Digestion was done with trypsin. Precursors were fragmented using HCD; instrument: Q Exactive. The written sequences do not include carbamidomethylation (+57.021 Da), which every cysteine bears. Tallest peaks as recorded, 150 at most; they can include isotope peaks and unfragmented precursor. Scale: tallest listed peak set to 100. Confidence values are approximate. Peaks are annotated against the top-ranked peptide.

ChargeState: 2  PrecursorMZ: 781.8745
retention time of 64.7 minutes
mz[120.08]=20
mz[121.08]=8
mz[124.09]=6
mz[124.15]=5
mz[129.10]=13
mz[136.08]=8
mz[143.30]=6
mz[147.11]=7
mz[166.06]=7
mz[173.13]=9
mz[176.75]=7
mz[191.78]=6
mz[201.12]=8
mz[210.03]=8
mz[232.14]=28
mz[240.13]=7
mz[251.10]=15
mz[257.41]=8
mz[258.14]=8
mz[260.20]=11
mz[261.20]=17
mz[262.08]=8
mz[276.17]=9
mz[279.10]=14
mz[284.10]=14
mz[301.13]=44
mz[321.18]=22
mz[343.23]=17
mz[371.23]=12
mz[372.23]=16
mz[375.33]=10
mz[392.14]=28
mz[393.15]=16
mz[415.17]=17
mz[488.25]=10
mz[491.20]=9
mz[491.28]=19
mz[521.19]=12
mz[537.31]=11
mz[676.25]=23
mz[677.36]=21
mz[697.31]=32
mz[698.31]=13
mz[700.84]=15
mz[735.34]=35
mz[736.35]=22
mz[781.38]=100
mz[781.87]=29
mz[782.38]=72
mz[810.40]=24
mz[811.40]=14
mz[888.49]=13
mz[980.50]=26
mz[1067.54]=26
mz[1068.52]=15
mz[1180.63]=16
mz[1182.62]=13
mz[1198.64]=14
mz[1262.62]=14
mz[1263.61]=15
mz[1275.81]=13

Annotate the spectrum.
y1 +K at 147.11, y3 +SS at 321.18, y5 +GI at 491.28, y6 +W at 677.36, y11 at 1262.62, b2 +YH at 301.13, b3 +N at 415.17, b5 +M[Oxidation]N at 676.25, y1-H2O at 129.10, prec++ at 781.87, internal GIS-H2O at 240.13, internal GIS at 258.14, imm. Y at 136.08, y11 isotope at 1263.61

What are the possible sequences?
YHNM[Oxidation]NPIWGISSK (0.99)